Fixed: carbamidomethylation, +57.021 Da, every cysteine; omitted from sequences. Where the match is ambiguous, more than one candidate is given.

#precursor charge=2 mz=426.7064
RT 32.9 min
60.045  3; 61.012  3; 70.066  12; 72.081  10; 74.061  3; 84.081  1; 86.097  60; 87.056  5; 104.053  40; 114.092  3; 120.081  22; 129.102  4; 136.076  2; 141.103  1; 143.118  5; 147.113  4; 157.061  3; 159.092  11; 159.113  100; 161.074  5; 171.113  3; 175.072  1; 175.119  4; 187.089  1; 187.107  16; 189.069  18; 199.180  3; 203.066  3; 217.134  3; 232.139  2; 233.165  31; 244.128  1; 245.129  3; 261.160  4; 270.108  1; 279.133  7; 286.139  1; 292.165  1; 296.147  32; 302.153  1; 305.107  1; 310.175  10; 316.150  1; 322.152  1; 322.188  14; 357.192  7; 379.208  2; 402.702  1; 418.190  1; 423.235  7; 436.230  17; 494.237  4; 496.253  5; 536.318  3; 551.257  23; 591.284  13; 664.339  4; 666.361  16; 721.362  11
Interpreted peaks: immonium L/I at 86.097 | immonium M at 104.053 | y5 at 551.257 | immonium F at 120.081 | b2 at 189.069 | y4 at 436.230 | y7 at 721.362 | a2 at 161.074 | y1 at 175.119 | y6 at 664.339 | y2 at 232.139 | y3 at 379.208 | parent-17^2+ at 418.190 | b3 at 302.153 | int(GIN[Deamidated]) at 286.139
Top candidate: MGIN[Deamidated]GFGR
Confidence: 99%
Calculated mass: 851.3960 Da; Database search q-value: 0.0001; From protein: Glyceraldehyde-3-phosphate dehydrogenase (PSYICH_LOCUS6819, A0A9P0CQT7); Protein's organism: Psylliodes chrysocephalus; Measured neutral mass: 851.398 Da; Stretches of unproven order: none

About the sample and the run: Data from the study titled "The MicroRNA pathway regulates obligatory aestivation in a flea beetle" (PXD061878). This one is from Psylliodes chrysocephalus. Proteolysis was carried out with trypsin. Fragment spectra were generated by HCD and measured on Q Exactive.